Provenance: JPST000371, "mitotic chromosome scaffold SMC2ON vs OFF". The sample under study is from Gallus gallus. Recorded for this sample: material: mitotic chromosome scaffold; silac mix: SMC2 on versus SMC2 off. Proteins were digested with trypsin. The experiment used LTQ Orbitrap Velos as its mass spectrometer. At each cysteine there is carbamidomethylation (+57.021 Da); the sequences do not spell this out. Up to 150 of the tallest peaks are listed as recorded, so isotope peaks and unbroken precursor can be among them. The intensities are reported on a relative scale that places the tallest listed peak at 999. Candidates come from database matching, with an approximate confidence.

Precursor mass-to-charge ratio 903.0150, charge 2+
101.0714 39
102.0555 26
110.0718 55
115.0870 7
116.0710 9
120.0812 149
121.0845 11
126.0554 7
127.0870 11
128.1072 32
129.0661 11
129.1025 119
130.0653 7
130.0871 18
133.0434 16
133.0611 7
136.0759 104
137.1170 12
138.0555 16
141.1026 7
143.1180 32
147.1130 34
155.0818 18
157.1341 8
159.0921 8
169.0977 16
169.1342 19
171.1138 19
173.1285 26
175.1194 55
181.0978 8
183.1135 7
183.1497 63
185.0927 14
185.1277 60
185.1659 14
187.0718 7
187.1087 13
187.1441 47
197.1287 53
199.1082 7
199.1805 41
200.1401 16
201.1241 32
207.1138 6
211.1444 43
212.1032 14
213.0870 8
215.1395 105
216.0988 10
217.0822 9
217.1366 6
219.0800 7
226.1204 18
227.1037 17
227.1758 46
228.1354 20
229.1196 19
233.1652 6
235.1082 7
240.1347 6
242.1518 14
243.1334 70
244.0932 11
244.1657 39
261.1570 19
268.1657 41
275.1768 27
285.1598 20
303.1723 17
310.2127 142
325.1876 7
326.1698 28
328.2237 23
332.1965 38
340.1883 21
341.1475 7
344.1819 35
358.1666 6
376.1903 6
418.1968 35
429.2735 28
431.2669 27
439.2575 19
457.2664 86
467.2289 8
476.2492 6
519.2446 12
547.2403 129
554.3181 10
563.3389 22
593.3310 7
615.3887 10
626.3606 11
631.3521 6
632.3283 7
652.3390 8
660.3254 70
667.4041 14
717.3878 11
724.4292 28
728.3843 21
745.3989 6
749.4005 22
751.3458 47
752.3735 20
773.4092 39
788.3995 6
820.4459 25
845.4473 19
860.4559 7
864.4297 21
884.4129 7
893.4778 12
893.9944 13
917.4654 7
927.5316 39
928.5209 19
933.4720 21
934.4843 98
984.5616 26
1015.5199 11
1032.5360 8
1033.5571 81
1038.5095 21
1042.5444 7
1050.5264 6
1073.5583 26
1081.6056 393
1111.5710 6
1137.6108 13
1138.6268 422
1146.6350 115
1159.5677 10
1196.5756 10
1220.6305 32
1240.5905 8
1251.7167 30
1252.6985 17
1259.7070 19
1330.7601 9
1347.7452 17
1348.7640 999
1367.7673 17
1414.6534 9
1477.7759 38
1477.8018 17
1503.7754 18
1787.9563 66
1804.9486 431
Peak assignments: [(101.0714, "Imm-Q"), (102.0555, "Imm-E"), (120.0812, "Imm-F"), (121.0845, "Imm-F iso1"), (127.0870, "GP-CO internal"), (143.1180, "LG-CO internal"), (155.0818, "GP internal"), (171.1138, "LG internal"), (183.1497, "PL-CO internal"), (185.0927, "PS internal"), (185.1277, "y(1)"), (187.1441, "a(2)"), (197.1287, "b(2)-H2O"), (199.1082, "EP-CO internal"), (211.1444, "PL internal"), (212.1032, "GPG internal"), (215.1395, "b(2)"), (216.0988, "SQ internal"), (227.1037, "EP internal"), (243.1334, "LE internal"), (268.1657, "PLG internal"), (310.2127, "b(3)-H2O"), (325.1876, "LGPG internal"), (326.1698, "TLE-H2O internal"), (328.2237, "b(3)"), (332.1965, "y(2)"), (340.1883, "LEP internal"), (344.1819, "TLE internal"), (429.2735, "a(4)"), (431.2669, "y(3)"), (439.2575, "b(4)-H2O"), (457.2664, "b(4)"), (467.2289, "PGPSQ internal"), (554.3181, "b(5)"), (615.3887, "y(5)"), (626.3606, "y(12)(2+)"), (667.4041, "b(6)"), (724.4292, "b(7)"), (927.5316, "y(8)"), (984.5616, "y(9)"), (1081.6056, "y(10)"), (1138.6268, "y(11)"), (1251.7167, "y(12)"), (1330.7601, "y(13)-H2O"), (1348.7640, "y(13)"), (1477.8018, "y(14)")]
Candidate: LTLEPLGPGPSQALVFR[+10.0083] (confident, 99%)
Mods: a heavy SILAC label on R17
Formula: C77[13C]6H135N17[15N]4O23
Calculated mass: 1804.0122 Da
Mass error: +1.8 ppm
Bond coverage: 12 of 16
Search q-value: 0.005
From protein: Nei like DNA glycosylase 1 (NEIL1, A0A8V0ZC51)
Residues: 88-104
Observed mass: 1804.015 Da
Order not fixed by the main ion series: L1-T2, P10-Q12, A13-L14